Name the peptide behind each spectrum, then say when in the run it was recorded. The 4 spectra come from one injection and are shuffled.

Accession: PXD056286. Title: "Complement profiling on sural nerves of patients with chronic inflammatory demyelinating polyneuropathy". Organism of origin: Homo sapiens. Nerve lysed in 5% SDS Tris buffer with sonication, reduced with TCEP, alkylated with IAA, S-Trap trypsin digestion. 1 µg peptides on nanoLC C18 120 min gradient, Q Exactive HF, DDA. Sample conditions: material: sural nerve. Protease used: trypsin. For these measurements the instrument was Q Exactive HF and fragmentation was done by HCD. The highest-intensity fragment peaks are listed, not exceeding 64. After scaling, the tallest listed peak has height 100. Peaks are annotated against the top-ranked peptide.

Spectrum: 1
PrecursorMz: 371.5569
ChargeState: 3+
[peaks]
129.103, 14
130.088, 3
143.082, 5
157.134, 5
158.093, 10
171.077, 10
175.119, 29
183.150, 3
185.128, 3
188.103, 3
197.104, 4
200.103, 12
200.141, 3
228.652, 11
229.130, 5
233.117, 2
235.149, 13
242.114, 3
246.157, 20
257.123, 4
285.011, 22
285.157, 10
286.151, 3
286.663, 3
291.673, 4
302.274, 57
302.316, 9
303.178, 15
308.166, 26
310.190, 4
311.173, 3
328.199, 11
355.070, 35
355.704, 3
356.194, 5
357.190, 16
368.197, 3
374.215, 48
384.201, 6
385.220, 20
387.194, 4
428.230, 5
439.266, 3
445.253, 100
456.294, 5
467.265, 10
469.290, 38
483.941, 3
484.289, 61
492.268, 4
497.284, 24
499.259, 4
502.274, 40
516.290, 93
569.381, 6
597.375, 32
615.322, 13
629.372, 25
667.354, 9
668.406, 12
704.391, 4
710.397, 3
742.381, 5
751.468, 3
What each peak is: int AA = 143.08; int LA-CO = 157.13; y1-NH3 = 158.09; y1 = 175.12; int LA = 185.13; int AQ = 200.10; b2 = 200.14; y2-NH3 = 229.13; y2 = 246.16; int AQG = 257.12; int QGV = 285.16; b3-H2O = 310.19; b3-NH3 = 311.17; b3 = 328.20; int AQGV = 356.19; y3-NH3 = 357.19; b4-NH3 = 368.20; y3 = 374.22; b4 = 385.22; y4-NH3 = 428.23; y4 = 445.25; a5 = 456.29; b5-NH3 = 467.27; b5 = 484.29; y5-NH3 = 499.26; y5 = 516.29; a6 = 569.38; b6 = 597.38; y6 = 629.37; b7 = 668.41
Plausible peptides:
- KAQGVLAAQAR [very high]
Elution time: 5.3 minutes

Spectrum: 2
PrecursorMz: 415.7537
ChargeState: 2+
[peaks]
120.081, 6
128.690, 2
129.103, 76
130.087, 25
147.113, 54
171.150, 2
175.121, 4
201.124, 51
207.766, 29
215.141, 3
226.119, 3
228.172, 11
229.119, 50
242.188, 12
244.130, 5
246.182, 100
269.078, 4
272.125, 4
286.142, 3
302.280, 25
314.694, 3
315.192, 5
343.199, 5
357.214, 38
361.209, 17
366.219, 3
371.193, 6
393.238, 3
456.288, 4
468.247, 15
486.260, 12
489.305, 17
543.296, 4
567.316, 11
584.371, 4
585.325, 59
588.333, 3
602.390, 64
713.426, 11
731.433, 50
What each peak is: y1-H2O = 129.10; y1-NH3 = 130.09; y1 = 147.11; a2 = 201.12; y2-H2O = 228.17; b2 = 229.12; int IK = 242.19; int KD = 244.13; y2 = 246.18; y3-H2O = 343.20; y6-H2O++ = 357.21; y3 = 361.21; y6++ = 366.22; int EIKD = 486.26; y4 = 489.31; b5-H2O = 567.32; b5 = 585.33; y5 = 602.39; y6-H2O = 713.43; y6 = 731.43
Plausible peptides:
- VEIKDVK [very high]
Elution time: 5.2 minutes

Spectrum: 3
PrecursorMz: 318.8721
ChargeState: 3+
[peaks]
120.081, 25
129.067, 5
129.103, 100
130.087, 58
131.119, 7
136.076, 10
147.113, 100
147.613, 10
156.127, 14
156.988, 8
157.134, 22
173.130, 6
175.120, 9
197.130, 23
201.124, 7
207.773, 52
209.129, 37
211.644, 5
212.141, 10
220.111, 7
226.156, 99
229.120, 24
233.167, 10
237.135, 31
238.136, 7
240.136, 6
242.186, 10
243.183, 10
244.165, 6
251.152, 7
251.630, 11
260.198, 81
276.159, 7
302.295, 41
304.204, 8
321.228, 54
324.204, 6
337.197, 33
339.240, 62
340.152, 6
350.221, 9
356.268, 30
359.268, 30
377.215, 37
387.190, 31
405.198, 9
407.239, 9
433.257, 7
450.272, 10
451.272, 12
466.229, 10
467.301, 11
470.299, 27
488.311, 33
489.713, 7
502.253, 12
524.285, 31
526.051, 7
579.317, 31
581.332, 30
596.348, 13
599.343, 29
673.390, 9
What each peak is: y1-H2O = 129.10; y1-NH3 = 130.09; y1 = 147.11; int EV-CO = 201.12; b2-NH3 = 209.13; b2 = 226.16; int EV = 229.12; y2-H2O = 242.19; y2 = 260.20; b3-H2O = 321.23; b3 = 339.24; y3 = 359.27; b4-NH3 = 450.27; b4 = 467.30; y4-H2O = 470.30; y4 = 488.31; b5-NH3 = 579.32; b5 = 596.35; y5-NH3 = 599.34
Plausible peptides:
- KPIQEVLK [very high]
Probable second peptide in the scan: VHLTPEEK (3+), giving b2 = 237.14; y2 = 276.16; b3 = 350.22; y3 = 405.20; b4 = 451.27; y4 = 502.25
Elution time: 9.7 minutes

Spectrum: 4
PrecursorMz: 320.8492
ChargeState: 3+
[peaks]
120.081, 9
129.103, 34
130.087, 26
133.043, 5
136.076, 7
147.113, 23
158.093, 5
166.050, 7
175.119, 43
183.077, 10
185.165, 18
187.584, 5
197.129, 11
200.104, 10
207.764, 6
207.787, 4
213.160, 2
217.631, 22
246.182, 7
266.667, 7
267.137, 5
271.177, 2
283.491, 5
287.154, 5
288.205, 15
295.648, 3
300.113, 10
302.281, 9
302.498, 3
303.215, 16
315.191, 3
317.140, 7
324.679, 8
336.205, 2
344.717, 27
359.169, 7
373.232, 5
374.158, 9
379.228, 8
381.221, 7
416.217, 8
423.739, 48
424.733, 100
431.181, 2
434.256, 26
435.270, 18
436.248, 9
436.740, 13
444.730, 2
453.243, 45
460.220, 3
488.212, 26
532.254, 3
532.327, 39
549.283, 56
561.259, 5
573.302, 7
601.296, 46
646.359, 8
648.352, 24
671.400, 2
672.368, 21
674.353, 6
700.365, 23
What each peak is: y1-NH3 = 158.09; y1 = 175.12; b2-NH3 = 183.08; b2 = 200.10; y3++ = 217.63; y2 = 303.22; y5++ = 324.68; y6++ = 381.22; y3 = 434.26; y7-H2O++ = 436.25; y7-NH3++ = 436.74; y4-NH3 = 532.25; y4 = 549.28; y5 = 648.35
Plausible peptides:
- AQLVDMKR [very high]
Elution time: 8.9 minutes